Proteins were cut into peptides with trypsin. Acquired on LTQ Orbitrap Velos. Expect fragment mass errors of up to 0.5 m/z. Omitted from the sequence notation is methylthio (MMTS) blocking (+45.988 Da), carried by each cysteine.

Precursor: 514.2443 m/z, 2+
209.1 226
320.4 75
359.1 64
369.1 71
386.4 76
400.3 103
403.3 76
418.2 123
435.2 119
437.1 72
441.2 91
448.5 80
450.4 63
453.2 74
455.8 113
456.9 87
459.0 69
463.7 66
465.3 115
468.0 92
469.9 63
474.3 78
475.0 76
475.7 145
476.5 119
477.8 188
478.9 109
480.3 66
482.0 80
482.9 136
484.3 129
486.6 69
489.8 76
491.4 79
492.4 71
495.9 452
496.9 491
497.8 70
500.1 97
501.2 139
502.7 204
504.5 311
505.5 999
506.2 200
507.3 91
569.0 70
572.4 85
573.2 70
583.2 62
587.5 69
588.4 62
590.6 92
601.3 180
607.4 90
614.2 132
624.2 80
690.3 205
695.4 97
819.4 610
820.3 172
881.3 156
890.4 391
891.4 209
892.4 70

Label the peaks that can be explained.
y7 690.3, y8 819.4, y9 890.4, b2 209.1, b6 624.2, b7 695.4, b9 881.3, b9²⁺ 441.2, parent-H2O²⁺ 505.5, y8+i 820.3, y9+i 891.4

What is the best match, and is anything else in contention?
HAETNAAGEK
Probability: 0.99

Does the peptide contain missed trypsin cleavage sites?
Count: 0.